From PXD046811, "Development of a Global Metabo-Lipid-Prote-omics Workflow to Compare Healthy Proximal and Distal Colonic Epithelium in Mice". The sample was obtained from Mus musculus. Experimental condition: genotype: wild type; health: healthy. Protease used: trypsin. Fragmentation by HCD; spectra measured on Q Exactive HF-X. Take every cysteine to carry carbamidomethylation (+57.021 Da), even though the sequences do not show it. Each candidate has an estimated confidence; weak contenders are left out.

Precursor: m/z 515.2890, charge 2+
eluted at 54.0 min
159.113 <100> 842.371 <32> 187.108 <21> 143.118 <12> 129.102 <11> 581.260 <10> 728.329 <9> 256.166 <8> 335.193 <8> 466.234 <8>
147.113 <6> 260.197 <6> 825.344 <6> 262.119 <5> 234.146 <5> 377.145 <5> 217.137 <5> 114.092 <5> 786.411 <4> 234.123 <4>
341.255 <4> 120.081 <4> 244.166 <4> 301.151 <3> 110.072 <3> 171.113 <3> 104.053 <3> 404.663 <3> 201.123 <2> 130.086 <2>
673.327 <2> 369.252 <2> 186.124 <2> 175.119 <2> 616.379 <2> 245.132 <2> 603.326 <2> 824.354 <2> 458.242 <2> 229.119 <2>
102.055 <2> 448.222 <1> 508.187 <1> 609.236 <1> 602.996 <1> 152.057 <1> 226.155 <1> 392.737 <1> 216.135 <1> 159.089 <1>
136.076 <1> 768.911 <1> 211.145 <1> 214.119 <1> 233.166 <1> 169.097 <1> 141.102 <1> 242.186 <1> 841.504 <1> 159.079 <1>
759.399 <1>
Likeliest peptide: TSGPASGLALR (prob. 80%)
Fragment assignments: y1 (175.119); y6 (616.379); y8²⁺ (392.737); y9 (841.504)